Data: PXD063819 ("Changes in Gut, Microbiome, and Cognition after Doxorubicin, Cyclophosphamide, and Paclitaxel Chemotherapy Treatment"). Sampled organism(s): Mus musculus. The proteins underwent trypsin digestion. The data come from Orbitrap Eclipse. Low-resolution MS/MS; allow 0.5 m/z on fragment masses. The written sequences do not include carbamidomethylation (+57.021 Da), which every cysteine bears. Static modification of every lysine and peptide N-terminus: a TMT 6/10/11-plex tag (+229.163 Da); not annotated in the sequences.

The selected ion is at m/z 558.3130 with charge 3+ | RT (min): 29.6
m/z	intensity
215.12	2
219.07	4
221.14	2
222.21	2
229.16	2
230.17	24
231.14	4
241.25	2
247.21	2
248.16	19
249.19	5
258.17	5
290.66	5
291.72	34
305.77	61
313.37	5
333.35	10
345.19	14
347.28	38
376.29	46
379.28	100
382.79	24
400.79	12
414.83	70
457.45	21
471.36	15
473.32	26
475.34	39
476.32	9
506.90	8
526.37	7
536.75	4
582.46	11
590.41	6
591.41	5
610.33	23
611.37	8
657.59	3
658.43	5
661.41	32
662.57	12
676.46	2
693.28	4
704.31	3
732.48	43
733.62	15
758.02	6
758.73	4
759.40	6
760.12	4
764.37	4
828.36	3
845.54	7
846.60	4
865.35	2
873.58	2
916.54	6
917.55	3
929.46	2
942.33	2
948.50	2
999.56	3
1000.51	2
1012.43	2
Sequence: DQHM[Oxidation]AIAWVK
Estimated confidence: 99%
PTMs: oxidation on M4; Chemical formula: C70[13C]8H123N17[15N]2O19S; Precursor mass error: -0.0 ppm; Matched intensity: 65%; Bonds covered: 9 of 9; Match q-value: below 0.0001; From protein: Bile salt-activated lipase (Cel, Q64285); Location: 186-195; Species: Mus musculus; Measured neutral mass: 1671.917 Da
Annotation: y1 at 376.29; y2 at 475.34; y3 at 661.41; y4 at 732.48; y5 at 845.54; y6 at 916.54; b1 at 345.19; b2 at 473.32; b3 at 610.33; b3^2 at 305.77; b4^2 at 379.28; b5 at 828.36; b5^2 at 414.83; b6^2 at 471.36; b7 at 1012.43; b7^2 at 506.90; a3 at 582.46; y2 iso1 at 476.32; b3 iso1 at 611.37; y3 iso1 at 662.57; y4 iso1 at 733.62; y5 iso1 at 846.60; y6 iso1 at 917.55